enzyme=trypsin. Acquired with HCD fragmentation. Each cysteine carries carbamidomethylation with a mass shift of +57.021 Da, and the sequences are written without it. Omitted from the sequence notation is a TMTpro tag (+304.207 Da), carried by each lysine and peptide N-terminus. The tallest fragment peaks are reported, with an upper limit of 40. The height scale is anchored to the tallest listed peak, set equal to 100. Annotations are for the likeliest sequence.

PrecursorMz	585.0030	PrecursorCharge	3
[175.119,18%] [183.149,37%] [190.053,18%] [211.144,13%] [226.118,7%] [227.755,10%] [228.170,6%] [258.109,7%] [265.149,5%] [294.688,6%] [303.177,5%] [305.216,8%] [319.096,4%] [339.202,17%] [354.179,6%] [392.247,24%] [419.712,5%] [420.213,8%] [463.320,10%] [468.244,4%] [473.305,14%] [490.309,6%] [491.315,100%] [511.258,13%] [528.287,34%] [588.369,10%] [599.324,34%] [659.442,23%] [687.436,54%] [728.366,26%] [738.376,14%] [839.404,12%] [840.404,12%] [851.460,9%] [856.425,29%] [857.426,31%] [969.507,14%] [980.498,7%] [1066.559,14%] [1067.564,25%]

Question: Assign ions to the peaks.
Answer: 175.119 -> y1 +R, 303.177 -> y2 +Q, 528.287 -> y4 +PQ, 599.324 -> y5 +A, 728.366 -> y6 +E, 856.425 -> y7 +Q, 969.507 -> y8 +L, 1066.559 -> y9 +P, 392.247 -> b1 +S, 491.315 -> b2 +V, 588.369 -> b3 +P, 687.436 -> b4 +V, 511.258 -> y4-NH3, 839.404 -> y7-NH3, 419.712 -> y7-H2O++, 473.305 -> b2-H2O, 463.320 -> a2, 659.442 -> a4, 183.149 -> internal-PL-CO, 211.144 -> internal-PL, 226.118 -> internal-PQ, 258.109 -> internal-QE, 339.202 -> internal-PLQ, 354.179 -> internal-PQQ, 468.244 -> internal-PLQE, 305.216 -> intact tag, 840.404 -> y7-NH3 13C, 857.426 -> y7 13C

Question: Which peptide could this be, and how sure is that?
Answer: SVPVPLQEAPQQR 99%